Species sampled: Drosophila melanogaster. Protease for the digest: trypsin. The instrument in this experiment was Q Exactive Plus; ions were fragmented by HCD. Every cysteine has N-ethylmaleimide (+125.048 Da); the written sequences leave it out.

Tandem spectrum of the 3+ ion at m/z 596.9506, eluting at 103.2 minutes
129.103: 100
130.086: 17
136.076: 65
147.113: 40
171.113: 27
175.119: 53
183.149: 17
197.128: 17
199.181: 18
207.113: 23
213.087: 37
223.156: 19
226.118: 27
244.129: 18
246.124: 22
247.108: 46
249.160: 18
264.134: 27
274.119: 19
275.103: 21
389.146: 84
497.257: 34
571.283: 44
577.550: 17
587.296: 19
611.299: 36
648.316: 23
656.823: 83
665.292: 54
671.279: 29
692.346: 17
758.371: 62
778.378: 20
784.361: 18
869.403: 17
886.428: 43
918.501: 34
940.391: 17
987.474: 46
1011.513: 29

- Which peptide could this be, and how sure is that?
  - QYNAPDITQFNNAHR, 0.99

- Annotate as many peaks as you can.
    136.076 immonium Y
  175.119 y1
  213.087 int(PD)
  264.134 a2
  274.119 b2-H2O
  275.103 b2-NH3
  389.146 b3-NH3
  497.257 y4
  611.299 y5
  648.316 y11-NH3 2+
  656.823 y11 2+
  671.279 b6-H2O
  692.346 y12 2+
  758.371 y6
  784.361 b7-H2O
  869.403 y7-NH3
  886.428 y7
  987.474 y8

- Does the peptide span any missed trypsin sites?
  No.

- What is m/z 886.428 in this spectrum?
  At m/z 886.428 the ion is y7, which denotes the last 7 residues (QFNNAHR), charge 1+.

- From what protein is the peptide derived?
  Disco-interacting protein 2 (DIP2, Q9W0S9), residues 341 to 355.

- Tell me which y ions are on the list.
  y1, y4, y5, y6, y7, y8, y11 and y12.